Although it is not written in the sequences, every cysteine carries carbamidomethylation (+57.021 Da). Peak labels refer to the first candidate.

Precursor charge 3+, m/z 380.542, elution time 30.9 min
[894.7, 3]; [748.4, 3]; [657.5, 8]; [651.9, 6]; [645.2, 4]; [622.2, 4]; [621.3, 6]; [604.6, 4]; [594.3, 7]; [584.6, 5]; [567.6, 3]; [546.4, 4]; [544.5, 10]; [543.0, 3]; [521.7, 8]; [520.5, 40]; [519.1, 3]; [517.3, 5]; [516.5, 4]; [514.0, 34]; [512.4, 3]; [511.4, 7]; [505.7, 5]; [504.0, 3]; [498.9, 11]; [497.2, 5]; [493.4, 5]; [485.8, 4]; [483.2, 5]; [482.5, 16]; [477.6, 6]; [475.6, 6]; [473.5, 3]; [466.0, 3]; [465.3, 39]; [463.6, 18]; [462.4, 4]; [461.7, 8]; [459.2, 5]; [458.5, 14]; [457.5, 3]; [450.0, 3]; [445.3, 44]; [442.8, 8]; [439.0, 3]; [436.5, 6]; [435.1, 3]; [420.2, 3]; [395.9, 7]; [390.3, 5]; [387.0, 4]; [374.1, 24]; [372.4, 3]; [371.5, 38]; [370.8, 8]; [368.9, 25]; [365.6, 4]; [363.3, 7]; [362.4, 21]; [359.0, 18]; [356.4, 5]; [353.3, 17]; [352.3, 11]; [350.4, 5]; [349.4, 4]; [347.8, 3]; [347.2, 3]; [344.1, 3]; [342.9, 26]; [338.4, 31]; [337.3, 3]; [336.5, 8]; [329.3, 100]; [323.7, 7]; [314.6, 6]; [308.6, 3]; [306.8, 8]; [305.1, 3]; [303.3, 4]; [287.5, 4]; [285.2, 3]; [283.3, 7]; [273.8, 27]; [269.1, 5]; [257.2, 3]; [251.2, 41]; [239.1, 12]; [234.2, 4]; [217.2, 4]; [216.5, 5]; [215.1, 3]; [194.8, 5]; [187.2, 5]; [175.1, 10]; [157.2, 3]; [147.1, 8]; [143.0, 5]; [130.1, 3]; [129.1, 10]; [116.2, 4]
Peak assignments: 147.1 -> y1, 374.1 -> y3, 546.4 -> y5, 273.8 -> y5++, 338.4 -> y6++, 445.3 -> y8++, 514.0 -> y9++, 342.9 -> y9+++, 251.2 -> b2, 465.3 -> b4, 594.3 -> b5, 129.1 -> y1-H2O, 329.3 -> y6-H2O++
Best candidate: LHVDEGDKVK
Match confidence: confident, 99%
Next best: none close
Theoretical neutral mass: 1138.5982 Da | Cleavages seen: 6 of 9 | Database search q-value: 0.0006 | Protein: DNA-directed RNA polymerase subunit beta' (rpoC, A0A4R0BFH4) | Position in protein: 999-1008 | Neutral mass: 1138.604 Da | Order taken from the database: V3-D4, G6-D7, K8-V9

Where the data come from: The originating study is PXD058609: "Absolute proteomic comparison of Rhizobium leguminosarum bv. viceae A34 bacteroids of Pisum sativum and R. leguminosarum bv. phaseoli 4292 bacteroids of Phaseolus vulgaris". Experimental condition: material: root nodule bacteroids. Proteolysis was carried out with trypsin. Instrument and fragmentation method: LTQ Orbitrap, CID. Expect fragment mass errors of up to 0.5 m/z.